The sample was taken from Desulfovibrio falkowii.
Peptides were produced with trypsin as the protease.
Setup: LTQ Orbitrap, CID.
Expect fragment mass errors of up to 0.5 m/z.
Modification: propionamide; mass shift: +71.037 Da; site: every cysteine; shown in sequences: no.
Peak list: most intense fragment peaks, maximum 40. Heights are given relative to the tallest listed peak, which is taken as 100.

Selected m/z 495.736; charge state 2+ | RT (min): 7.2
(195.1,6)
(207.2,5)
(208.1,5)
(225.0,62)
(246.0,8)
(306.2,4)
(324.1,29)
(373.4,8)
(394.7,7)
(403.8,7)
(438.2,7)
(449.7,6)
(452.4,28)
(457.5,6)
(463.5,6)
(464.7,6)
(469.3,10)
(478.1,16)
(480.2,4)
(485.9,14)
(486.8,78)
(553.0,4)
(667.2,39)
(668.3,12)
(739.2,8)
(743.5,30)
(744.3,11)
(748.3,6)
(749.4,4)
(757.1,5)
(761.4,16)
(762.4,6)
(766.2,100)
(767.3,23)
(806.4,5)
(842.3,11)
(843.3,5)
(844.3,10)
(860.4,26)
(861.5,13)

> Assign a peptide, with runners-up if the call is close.
SHVNTSMSK - 0.99

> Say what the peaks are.
mz,ion
667.2,y6
766.2,y7
225.0,b2
324.1,b3
438.2,b4
757.1,b7
844.3,b8
748.3,y7-H2O
306.2,b3-H2O
739.2,b7-H2O
452.4,y8^2 or y4
486.8,prec-H2O^2
668.3,y6 13C
767.3,y7 13C

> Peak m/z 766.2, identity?
The peak at m/z 766.2 belongs to y7, i.e. the last 7 residues (VNTSMSK), charge 1+.

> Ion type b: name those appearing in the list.
b2, b3, b4, b7 and b8.